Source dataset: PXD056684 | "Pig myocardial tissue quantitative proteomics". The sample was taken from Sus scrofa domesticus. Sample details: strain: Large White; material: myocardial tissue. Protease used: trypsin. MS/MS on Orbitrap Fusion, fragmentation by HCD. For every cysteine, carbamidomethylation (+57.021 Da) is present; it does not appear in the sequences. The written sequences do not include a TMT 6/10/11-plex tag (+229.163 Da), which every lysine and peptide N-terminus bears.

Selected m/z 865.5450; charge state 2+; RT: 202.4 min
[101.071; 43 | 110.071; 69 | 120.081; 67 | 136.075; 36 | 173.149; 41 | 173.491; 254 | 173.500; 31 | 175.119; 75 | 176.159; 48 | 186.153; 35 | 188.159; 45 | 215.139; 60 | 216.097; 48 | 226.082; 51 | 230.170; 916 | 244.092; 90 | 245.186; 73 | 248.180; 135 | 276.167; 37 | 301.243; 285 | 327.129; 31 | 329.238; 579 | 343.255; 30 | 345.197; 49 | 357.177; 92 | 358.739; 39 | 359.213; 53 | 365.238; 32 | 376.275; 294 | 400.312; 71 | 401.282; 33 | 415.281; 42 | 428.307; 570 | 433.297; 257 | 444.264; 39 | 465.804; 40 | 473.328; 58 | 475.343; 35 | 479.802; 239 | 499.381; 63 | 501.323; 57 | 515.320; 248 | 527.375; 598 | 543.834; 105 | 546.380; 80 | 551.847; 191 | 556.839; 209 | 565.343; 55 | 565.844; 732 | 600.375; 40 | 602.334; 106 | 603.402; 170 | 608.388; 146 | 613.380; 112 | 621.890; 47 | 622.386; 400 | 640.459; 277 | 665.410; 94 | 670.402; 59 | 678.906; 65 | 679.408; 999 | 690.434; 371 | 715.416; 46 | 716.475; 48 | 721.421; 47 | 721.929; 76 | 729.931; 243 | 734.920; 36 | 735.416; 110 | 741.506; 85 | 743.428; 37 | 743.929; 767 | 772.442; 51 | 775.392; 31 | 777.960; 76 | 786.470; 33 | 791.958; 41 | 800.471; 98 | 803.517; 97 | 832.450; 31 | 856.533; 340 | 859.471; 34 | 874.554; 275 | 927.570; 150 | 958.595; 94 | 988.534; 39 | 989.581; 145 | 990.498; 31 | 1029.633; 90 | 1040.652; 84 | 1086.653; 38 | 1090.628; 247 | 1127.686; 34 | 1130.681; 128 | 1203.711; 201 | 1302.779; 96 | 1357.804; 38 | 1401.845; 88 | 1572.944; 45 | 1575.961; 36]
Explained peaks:
- 376.275: y1 +K
- 433.297: y2 +G
- 546.380: y3 +L
- 603.402: y4 +G
- 690.434: y5 +S
- 803.517: y6 +I
- 874.554: y7 +A
- 989.581: y8 +D
- 1090.628: y9 +T
- 1203.711: y10 +I
- 1302.779: y11 +V
- 1401.845: y12 +V
- 329.238: b1 +V
- 428.307: b2 +V
- 527.375: b3 +V
- 640.459: b4 +I
- 741.506: b5 +T
- 856.533: b6 +D
- 927.570: b7 +A
- 1040.652: b8 +I
- 1127.686: b9 +S
- 301.243: a1
- 400.312: a2
- 499.381: a3
- 230.170: intact tag
Suggested sequence: VVVITDAISGLGK
Reliability: 0.99
Next best: -
Modified residues: only the fixed ones; Formula: C73[13C]8H142N16[15N]2O22; Precursor mass error: -0.0 ppm; Order taken from the database: none